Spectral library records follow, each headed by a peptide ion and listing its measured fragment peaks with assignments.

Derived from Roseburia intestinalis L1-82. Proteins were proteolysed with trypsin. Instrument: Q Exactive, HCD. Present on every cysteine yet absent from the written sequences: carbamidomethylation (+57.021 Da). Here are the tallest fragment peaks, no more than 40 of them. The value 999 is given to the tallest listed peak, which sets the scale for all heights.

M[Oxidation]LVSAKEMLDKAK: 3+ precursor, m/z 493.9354
102.055 | 134 Imm-E;
120.081 | 68;
129.102 | 999 y1-H2O;
130.086 | 165 y1-NH3;
141.102 | 65;
143.118 | 223;
147.113 | 315 y1;
169.133 | 226;
171.113 | 182;
185.165 | 62;
186.123 | 104;
187.107 | 55;
200.139 | 116 y2-H2O;
207.113 | 71;
218.150 | 388 y2;
226.119 | 60;
233.132 | 435 a2;
261.126 | 122 b2;
284.196 | 68;
286.139 | 231;
296.196 | 63 b3-CH4SO;
331.234 | 240;
346.244 | 117 y3;
360.194 | 66 b3;
399.224 | 71;
461.272 | 80 y4;
472.602 | 151 precursor-CH4SO+++;
501.339 | 199;
560.805 | 154 y10++;
574.356 | 96 y5;
610.339 | 153 y11++;
616.366 | 430;
671.872 | 85;
691.306 | 62;
703.415 | 144;
705.394 | 90 y6;
715.433 | 214;
762.343 | 82;
786.471 | 81;
834.437 | 119 y7
Conf.: very high

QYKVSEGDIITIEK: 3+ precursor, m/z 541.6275
120.081 | 164;
129.102 | 859 y1-H2O;
130.086 | 228 y1-NH3;
136.076 | 191 Imm-Y;
147.113 | 401 y1;
175.119 | 225;
187.144 | 320 internal IT-CO;
199.180 | 146;
201.123 | 209;
204.134 | 130;
215.139 | 323 internal IT;
240.134 | 175;
246.123 | 114;
247.074 | 97;
247.108 | 152;
258.145 | 560 y2-H2O;
264.134 | 113 a2;
274.118 | 103 b2-H2O;
276.155 | 500 y2;
310.212 | 113;
389.239 | 286 y3;
445.206 | 267 b8-H2O++;
490.287 | 999 y4;
502.266 | 302 b4-NH3;
514.270 | 99;
555.788 | 155;
571.236 | 139;
573.773 | 98;
574.275 | 99;
592.276 | 133;
603.371 | 734 y5;
609.291 | 152;
644.810 | 150;
680.329 | 158;
716.456 | 168 y6;
888.503 | 102 y8;
889.404 | 187 b8-H2O;
890.391 | 351 b8-NH3;
907.414 | 151 b8;
1003.479 | 100 b9-NH3
Conf.: very high